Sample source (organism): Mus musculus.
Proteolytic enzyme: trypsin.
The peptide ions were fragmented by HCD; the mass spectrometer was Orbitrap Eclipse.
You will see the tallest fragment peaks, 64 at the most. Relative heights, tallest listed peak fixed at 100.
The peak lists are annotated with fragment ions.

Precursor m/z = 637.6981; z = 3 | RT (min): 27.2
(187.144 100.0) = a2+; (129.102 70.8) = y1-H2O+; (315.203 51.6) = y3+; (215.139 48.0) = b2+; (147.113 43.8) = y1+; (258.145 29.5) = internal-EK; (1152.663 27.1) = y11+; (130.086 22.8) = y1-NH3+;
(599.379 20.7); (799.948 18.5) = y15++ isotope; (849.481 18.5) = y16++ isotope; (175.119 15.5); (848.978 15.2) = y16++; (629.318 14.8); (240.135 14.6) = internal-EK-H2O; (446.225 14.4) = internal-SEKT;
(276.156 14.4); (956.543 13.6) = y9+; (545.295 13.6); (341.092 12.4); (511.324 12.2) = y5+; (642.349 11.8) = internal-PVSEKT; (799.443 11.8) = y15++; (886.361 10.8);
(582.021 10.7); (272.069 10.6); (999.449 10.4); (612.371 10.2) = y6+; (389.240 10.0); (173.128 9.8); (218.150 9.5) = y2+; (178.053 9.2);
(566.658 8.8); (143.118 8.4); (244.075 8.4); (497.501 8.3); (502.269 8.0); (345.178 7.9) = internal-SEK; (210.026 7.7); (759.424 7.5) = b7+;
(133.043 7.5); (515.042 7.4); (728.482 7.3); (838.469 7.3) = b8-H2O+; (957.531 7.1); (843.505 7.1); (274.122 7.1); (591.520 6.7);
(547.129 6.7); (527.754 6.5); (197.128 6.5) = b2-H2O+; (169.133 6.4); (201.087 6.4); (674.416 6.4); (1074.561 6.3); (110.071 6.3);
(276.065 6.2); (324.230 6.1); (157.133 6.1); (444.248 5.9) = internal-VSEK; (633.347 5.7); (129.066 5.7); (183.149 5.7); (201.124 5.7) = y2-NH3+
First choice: TLVSEKTPVSEKTPVPAK
Certainty: firm, 99%
Alternative assignments: none in contention
Modifications: none | Chemical formula: C85H147N21O28 | Theoretical neutral mass: 1910.0724 Da | Error: +0.0 ppm | Cleavages seen: 9 of 17 | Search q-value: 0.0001 | Organism: Mus musculus | Neutral mass: 1910.072 Da | Residues whose order the peaks leave open: T1-L2, S4-T7, P8-V9, S10-K12, P14-V15